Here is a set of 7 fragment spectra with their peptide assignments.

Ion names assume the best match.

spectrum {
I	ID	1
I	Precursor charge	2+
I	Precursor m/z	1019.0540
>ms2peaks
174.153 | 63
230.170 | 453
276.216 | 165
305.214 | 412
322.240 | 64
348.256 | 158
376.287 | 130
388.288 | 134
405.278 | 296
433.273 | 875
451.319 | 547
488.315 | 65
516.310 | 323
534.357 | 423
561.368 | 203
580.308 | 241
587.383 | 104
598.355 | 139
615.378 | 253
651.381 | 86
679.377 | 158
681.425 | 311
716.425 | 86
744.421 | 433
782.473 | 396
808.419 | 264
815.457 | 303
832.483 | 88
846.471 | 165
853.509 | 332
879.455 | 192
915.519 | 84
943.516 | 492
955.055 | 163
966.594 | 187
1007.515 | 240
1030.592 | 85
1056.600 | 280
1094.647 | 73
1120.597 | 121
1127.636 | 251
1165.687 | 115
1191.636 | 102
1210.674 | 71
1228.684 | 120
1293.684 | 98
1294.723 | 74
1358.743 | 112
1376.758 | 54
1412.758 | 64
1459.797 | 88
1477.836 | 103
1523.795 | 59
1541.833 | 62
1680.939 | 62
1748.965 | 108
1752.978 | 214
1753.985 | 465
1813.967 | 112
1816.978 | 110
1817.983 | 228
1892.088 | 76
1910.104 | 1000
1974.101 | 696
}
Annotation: 451.319 y1 +K[+304.2071] | 598.355 y2 +M[+15.9949] | 846.471 y4 +TF | 1030.592 y6 +LA | 433.273 b1 +[+304.2071]-Q | 580.308 b2 +M[+15.9949] | 679.377 b3 +V | 808.419 b4 +E | 879.455 b5 +A | 1007.515 b6 +Q | 1120.597 b7 +L | 1191.636 b8 +A | 534.357 y2-CH4SO | 681.425 y3-CH4SO | 782.473 y4-CH4SO | 853.509 y5-CH4SO | 966.594 y6-CH4SO | 1094.647 y7-CH4SO | 1165.687 y8-CH4SO | 1294.723 y9-CH4SO | 516.310 b2-CH4SO | 615.378 b3-CH4SO | 744.421 b4-CH4SO | 815.457 b5-CH4SO | 943.516 b6-CH4SO | 1056.600 b7-CH4SO | 1127.636 b8-CH4SO | 1228.684 b9-CH4SO | 405.278 a1 | 651.381 a3 | 305.214 tag ion
Call: [+304.2071]-QM[+15.9949]VEAQLATFM[+15.9949]K[+304.2071]
Conf.: 0.99
Residues the ladder does not order: T9-F10

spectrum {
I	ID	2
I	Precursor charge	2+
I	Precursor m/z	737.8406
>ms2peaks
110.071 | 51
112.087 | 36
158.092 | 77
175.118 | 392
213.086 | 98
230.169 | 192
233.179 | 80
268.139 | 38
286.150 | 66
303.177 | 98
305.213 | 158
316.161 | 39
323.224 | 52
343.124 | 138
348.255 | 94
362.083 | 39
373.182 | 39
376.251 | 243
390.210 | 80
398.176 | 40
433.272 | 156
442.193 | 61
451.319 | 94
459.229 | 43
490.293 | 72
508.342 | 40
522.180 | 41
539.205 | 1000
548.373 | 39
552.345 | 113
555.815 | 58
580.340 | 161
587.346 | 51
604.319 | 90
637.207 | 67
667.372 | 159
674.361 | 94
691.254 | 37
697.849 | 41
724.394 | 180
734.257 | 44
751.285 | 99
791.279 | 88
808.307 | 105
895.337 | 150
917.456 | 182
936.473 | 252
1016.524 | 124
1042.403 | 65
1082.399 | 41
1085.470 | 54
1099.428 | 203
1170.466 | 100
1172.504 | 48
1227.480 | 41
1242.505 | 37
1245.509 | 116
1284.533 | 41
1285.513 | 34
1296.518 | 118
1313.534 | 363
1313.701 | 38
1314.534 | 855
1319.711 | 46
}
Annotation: 175.118 y1 +R | 303.177 y2 +Q | 390.210 y3 +S | 539.205 y4 +C[+45.9877] | 751.285 y6 +PD | 808.307 y7 +G | 895.337 y8 +S | 1042.403 y9 +F | 1099.428 y10 +G | 376.251 b1 +[+304.2071]-A | 433.272 b2 +G | 580.340 b3 +F | 667.372 b4 +S | 724.394 b5 +G | 936.473 b7 +PD | 1085.470 b8 +C[+45.9877] | 1172.504 b9 +S | 158.092 y1-NH3 | 286.150 y2-NH3 | 373.182 y3-NH3 | 522.180 y4-NH3 | 637.207 y5-NH3 | 734.257 y6-NH3 | 791.279 y7-NH3 | 1082.399 y10-NH3 | 348.255 a1 | 552.345 a3 | 213.086 internal PD | 362.083 internal PDC[+45.9877] | 112.087 imm(R-NH3) | 305.213 tag ion
Call: [+304.2071]-AGFSGPDC[+45.9877]SQR
Conf.: 0.90

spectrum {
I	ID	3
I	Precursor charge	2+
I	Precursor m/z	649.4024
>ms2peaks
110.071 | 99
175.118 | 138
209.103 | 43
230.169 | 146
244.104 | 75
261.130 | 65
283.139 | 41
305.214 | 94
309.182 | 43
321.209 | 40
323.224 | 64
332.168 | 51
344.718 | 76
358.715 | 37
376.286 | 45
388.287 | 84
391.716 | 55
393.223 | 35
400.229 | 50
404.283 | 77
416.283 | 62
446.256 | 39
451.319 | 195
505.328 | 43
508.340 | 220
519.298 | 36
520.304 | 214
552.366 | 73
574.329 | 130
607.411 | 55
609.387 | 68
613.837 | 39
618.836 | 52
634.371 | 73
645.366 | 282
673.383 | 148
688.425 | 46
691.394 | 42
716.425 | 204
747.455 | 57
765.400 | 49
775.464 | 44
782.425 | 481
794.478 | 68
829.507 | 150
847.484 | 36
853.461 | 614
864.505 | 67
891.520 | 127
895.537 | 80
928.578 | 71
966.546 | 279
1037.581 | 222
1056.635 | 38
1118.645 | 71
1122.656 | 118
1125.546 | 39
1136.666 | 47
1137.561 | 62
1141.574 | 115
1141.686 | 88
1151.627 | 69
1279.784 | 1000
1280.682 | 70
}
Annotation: 451.319 y1 +K[+304.2071] | 508.340 y2 +G | 607.411 y3 +V | 404.283 b1 +[+304.2071]-V | 505.328 b2 +T | 691.394 b4 +AD | 847.484 b6 +VG | 775.464 y5-H2O | 673.383 b4-H2O | 376.286 a1 | 305.214 tag ion
Call: [+304.2071]-VTADVGK[+304.2071]
Conf.: 0.90
Residues the ladder does not order: A3-D4

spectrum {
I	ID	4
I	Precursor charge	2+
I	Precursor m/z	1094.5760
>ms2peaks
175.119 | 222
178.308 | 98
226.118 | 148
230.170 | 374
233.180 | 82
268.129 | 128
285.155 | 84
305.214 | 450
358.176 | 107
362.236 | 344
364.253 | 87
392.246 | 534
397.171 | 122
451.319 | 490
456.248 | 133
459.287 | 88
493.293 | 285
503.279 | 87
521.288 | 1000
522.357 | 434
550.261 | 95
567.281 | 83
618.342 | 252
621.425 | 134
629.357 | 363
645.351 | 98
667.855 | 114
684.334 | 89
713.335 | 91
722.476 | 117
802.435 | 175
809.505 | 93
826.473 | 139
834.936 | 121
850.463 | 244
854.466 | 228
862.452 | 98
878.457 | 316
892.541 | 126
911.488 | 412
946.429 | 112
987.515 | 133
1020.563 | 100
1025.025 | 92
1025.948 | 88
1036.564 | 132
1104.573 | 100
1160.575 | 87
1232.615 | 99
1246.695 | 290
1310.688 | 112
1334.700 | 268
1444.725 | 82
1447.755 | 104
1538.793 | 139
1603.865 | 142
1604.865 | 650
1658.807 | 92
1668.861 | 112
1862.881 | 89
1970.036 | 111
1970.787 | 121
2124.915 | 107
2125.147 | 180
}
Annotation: 451.319 y1 +K[+304.2071] | 522.357 y2 +A | 621.425 y3 +V | 722.476 y4 +T | 809.505 y5 +S | 1310.688 y9 | 392.246 b1 +[+304.2071]-S | 521.288 b2 +E | 618.342 b3 +P | 878.457 b5 +PY | 1232.615 b8 +PQE | 892.541 y6-CH4SO | 1246.695 y9-CH4SO | 1603.865 y12-CH4SO | 503.279 b2-H2O | 364.253 a1 | 493.293 a2 | 850.463 a5 | 358.176 internal PPY | 305.214 tag ion
Call: [+304.2071]-SEPPYPQEM[+15.9949]STVAK[+304.2071]
Conf.: 0.99
Residues the ladder does not order: P4-Y5, P6-E8

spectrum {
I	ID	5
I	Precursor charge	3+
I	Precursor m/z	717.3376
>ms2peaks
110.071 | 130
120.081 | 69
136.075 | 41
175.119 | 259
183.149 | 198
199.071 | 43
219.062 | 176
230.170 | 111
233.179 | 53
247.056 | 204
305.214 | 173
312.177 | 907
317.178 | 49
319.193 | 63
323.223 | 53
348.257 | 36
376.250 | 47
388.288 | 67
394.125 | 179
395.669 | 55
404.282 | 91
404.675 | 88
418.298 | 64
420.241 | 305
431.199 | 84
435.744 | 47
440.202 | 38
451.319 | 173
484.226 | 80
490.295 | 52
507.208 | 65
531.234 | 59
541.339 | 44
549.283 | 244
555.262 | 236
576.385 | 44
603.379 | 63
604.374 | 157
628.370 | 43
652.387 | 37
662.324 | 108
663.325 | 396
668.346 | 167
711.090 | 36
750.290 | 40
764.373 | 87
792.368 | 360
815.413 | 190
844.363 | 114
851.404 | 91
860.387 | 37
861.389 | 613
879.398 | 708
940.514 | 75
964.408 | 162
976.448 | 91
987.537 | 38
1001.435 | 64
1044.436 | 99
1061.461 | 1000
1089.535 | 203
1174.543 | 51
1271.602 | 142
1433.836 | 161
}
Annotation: 175.119 y1 +R | 312.177 y2 +H | 484.226 y4 +GD | 555.262 y5 +A | 668.346 y6 +L | 815.413 y7 +F | 964.408 y8 +C[+45.9877] | 1061.461 y9 +P | 531.234 y9^2+ | 1174.543 y10 +I | 1271.602 y11 +P | 420.241 b1 +[+304.2071]-D | 549.283 b2 +E | 663.325 b3 +N | 792.368 b4 +E | 879.398 b5 +S | 976.448 b6 +P | 1089.535 b7 +I | 1044.436 y9-NH3 | 861.389 b5-H2O | 764.373 a4 | 851.404 a5 | 219.062 internal PC[+45.9877]-CO | 247.056 internal PC[+45.9877] | 394.125 internal PC[+45.9877]F | 507.208 internal IPC[+45.9877]F | 110.071 imm(H) | 120.081 imm(F) | 305.214 tag ion
Call: [+304.2071]-DENESPIPC[+45.9877]FLAGDHR
Conf.: 0.90

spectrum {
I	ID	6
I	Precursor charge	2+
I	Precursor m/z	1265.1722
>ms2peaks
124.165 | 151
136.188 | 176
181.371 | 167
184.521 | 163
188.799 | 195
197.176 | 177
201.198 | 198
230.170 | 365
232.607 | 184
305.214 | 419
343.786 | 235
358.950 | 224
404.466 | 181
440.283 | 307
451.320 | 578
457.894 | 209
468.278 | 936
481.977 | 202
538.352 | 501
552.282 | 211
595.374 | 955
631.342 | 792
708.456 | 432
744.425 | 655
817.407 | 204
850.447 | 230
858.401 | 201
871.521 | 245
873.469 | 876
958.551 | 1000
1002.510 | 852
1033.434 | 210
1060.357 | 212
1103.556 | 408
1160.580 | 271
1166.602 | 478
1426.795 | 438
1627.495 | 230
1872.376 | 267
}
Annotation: 451.320 y1 +K[+304.2071] | 538.352 y2 +S | 595.374 y3 +G | 708.456 y4 +L | 871.521 y5 +Y | 958.551 y6 +S | 1426.795 y11 | 468.278 b1 +[+304.2071]-Y | 631.342 b2 +Y | 744.425 b3 +L | 873.469 b4 +E | 1002.510 b5 +E | 1103.556 b6 +T | 1160.580 b7 +G | 440.283 a1 | 305.214 tag ion
Call: [+304.2071]-YYLEETGPNSISYLGSK[+304.2071]
Conf.: 0.99
Residues the ladder does not order: P8-I11

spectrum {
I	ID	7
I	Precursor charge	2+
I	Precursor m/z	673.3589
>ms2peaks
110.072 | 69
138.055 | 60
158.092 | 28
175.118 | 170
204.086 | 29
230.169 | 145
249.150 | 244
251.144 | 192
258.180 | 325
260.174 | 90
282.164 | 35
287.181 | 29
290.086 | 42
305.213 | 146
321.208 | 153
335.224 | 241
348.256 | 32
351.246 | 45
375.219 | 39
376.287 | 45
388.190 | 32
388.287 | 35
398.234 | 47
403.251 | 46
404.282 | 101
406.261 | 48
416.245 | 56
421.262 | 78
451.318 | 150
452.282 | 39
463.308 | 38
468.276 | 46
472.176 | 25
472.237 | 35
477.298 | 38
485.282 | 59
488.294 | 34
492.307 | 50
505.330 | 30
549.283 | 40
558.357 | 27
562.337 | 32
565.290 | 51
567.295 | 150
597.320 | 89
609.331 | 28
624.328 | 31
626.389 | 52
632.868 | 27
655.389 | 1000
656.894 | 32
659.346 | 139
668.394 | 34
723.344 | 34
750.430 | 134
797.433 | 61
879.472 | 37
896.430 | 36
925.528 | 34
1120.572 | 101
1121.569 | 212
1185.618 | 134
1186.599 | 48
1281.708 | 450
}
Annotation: 175.118 y1 +R | 549.283 y4 +M[+15.9949]VQ | 406.261 b1 +[+304.2071]-T | 505.330 b2 +V | 668.394 b3 +Y | 797.433 b4 +E | 158.092 y1-NH3 | 485.282 y4-CH4SO | 305.213 tag ion
Call: [+304.2071]-TVYEM[+15.9949]VQR
Conf.: 0.90
Residues the ladder does not order: M5-Q7

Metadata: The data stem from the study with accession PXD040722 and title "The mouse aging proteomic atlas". In terms of species, the sample is from Mus musculus. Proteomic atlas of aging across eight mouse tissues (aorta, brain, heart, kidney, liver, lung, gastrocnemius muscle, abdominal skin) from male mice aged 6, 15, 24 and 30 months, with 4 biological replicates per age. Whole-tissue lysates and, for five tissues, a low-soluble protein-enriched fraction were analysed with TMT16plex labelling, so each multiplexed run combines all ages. Tissue pulverised in liquid nitrogen; whole-tissue lysate in Laemmli buffer or low-soluble fraction after SDS/water washes; S-Trap trypsin digestion, TMT16plex labelling, high-pH RP fractionation; nano-LC C18 on Orbitrap Fusion Lumos, positive DDA. The sample was digested using trypsin. Instrument of acquisition: Orbitrap Fusion Lumos.